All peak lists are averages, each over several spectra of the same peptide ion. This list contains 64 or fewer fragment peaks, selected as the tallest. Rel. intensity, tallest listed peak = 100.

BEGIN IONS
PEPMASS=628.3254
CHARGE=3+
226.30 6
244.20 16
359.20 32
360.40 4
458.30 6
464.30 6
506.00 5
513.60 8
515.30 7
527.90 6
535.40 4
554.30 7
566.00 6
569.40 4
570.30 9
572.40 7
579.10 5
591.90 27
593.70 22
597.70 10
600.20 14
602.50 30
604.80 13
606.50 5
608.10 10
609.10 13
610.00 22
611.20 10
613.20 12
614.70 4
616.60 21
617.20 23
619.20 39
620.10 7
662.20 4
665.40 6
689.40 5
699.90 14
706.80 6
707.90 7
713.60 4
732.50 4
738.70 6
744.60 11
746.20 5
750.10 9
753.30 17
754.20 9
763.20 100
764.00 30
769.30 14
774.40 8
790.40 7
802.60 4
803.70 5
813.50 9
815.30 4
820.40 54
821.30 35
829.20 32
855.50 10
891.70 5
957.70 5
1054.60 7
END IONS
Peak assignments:
- b14^2, 763.20
- b15^2, 820.40
- y3, 359.20
- y2, 244.20
- b8, 855.50
- y14^2, 750.10
- b10, 1054.60
- y5, 572.40
- y5-18, 554.30
- y4, 458.30
- b10^2, 527.90
- b5, 569.40
- b13^2, 713.60
- y3+i, 360.40
Plausible peptides:
1) RVEAIASQAQEQNVDPK: high, 99%
PTMs: none | Calculated mass: 1881.9545 Da | Bond coverage: 8 of 16 | Protein match: General transcription and DNA repair factor IIH subunit tfb1 (tfb1, O13745) | Residues: 488-504 | Protein's organism: Schizosaccharomyces pombe

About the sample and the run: Organism of origin: Schizosaccharomyces pombe. Fragmentation type: CID. Low-resolution MS/MS; allow 0.5 m/z on fragment masses.